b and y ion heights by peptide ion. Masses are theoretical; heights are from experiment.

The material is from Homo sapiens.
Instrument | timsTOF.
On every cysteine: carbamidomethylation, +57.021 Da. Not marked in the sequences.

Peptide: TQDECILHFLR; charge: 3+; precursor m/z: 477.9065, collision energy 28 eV
286.669; 25 y4^2
288.203; 17 y2
435.271; 40 y3
544.289; 24 y8^2
572.330; 100 y4
601.803; 46 y9^2
665.832; 23 y10^2
685.414; 56 y5
798.498; 29 y6
958.529; 14 y7
1087.572; 13 y8
1202.599; 7 y9

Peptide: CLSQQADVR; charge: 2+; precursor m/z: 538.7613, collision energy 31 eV
274.122; 32 b2
274.187; 28 y2
361.154; 32 b3
389.214; 16 y3
460.251; 7 y4
489.213; 22 b4
588.310; 73 y5
688.308; 15 b6
716.369; 33 y6
803.335; 11 b7
803.401; 100 y7
916.485; 27 y8

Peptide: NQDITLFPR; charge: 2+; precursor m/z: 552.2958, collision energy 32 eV
358.136; 84 b3
419.240; 67 y3
532.324; 71 y4
633.372; 28 y5
746.456; 100 y6
861.483; 80 y7

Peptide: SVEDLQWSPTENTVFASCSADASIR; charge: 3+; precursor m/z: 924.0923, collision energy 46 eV
288.203; 64 y2
431.177; 63 b4
446.272; 23 y4
544.261; 70 b5
561.299; 42 y5
592.772; 9 y11^2
632.336; 33 y6
642.306; 8 y12^2
672.320; 22 b6
719.368; 55 y7
858.399; 49 b7
879.399; 58 y8
913.423; 72 y17^2
945.431; 56 b8
966.431; 100 y9
1037.468; 25 y10
1184.536; 35 y11
1283.605; 39 y12

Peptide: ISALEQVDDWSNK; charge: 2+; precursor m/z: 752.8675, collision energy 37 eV
348.188; 91 y3
385.245; 47 b4
514.287; 14 b5
534.267; 22 y4
642.346; 36 b6
649.294; 49 y5
741.414; 32 b7
764.321; 50 y6
856.441; 39 b8
863.389; 42 y7
991.448; 50 y8
1120.491; 100 y9
1157.547; 51 b10
1233.575; 23 y10
1391.644; 63 y12

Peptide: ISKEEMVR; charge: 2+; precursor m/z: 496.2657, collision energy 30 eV
405.228; 31 y3
534.270; 53 y4
663.313; 93 y5
718.344; 27 b6
791.408; 44 y6
878.440; 100 y7

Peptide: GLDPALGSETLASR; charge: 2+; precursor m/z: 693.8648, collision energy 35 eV
286.140; 17 b3
333.188; 35 y3
383.193; 34 b4
446.272; 24 y4
454.230; 46 b5
547.320; 42 y5
567.314; 11 b6
624.335; 14 b7
676.362; 48 y6
711.367; 8 b8
763.394; 54 y7
820.416; 100 y8
933.500; 43 y9
1004.537; 36 y10
1101.590; 73 y11
1216.617; 16 y12

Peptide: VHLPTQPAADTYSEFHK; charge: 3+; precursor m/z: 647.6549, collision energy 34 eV
284.172; 57 y2
350.219; 50 b3
422.737; 41 b8^2
431.240; 45 y3
548.319; 36 b5
560.283; 48 y4
633.293; 42 y11^2
676.378; 100 b6
796.373; 17 y14^2
810.378; 32 y6
844.468; 15 b8
1026.453; 29 y8
1097.490; 37 y9
1168.527; 12 y10
1265.580; 32 y11

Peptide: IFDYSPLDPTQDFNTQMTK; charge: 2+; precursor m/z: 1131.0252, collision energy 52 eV
376.187; 100 b3
539.250; 38 b4
608.307; 74 y5
626.282; 100 b5
722.350; 42 y6
723.335; 86 b6
836.419; 34 b7
869.419; 34 y7
951.446; 50 b8
984.445; 7 y8
1112.504; 6 y9
1310.604; 38 y11

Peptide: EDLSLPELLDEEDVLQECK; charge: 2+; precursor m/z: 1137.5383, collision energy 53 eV
358.161; 91 b3
445.193; 100 b4
558.277; 67 b5
677.329; 70 y5
784.372; 39 b7
897.456; 17 b8
1010.540; 25 b9
1264.536; 17 y10

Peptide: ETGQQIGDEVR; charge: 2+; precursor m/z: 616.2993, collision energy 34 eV
274.187; 24 y2
403.230; 31 y3
416.178; 20 b4
518.257; 21 y4
544.236; 12 b5
575.278; 100 y5
657.320; 15 b6
688.362; 36 y6
816.421; 42 y7
829.369; 8 b8
944.480; 15 y8
958.411; 11 b9
1001.501; 10 y9
1102.549; 14 y10